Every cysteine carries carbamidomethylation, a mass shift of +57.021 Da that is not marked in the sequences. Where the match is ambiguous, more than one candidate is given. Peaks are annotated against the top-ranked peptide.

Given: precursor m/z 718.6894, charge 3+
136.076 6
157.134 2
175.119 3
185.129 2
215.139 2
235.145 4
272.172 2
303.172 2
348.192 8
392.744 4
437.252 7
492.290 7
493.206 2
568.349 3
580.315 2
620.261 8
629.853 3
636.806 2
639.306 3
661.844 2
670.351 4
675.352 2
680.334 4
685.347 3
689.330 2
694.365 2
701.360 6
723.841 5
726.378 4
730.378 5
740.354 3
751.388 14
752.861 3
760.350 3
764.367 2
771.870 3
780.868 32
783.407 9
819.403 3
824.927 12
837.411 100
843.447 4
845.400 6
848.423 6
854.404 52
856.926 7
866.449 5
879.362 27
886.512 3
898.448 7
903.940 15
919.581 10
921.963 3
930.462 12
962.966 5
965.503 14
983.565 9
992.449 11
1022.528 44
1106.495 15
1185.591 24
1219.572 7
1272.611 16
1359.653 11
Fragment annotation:
136.08 Y immonium
157.13 a(2)
175.12 y(1)
185.13 b(2)
348.19 b(3)
437.25 y(3)
639.31 y(5)
680.33 y(12)²⁺
723.84 y(13)²⁺
740.35 y(6)
771.87 y(15)-H2O²⁺
780.87 y(15)²⁺
819.40 y(7)-H2O
837.41 y(7)
845.40 y(16)-H2O²⁺
854.40 y(16)²⁺
903.94 y(17)²⁺
965.50 y(8)
1022.53 y(9)
1185.59 y(10)
1272.61 y(11)
1359.65 y(12)
Assignment: ALYVFGGSSSYGKPTSDVYR
Est. probability: 99%
PTMs: none
Precursor error: +1.6 ppm
Intensity explained: 60%
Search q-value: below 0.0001
Taxon: Toxoplasma gondii

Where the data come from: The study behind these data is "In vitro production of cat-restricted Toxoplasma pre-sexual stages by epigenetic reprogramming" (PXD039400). Organisms in this study: Homo sapiens and Toxoplasma gondii RH. Experimental condition: strain: RH AP2XII-1 mAID / AP2XI-2 mAID; material: infected human foreskin fibroblast cells; genotype: AP2XII-1 and AP2XI-2 conditional double knockdown (auxin-inducible degron); treatment: indole-3-acetic acid (AP2 depletion); time: 48 h; medium: DMEM with 10% fetal bovine serum. The proteins were cleaved with trypsin. The instrument was Q Exactive HF.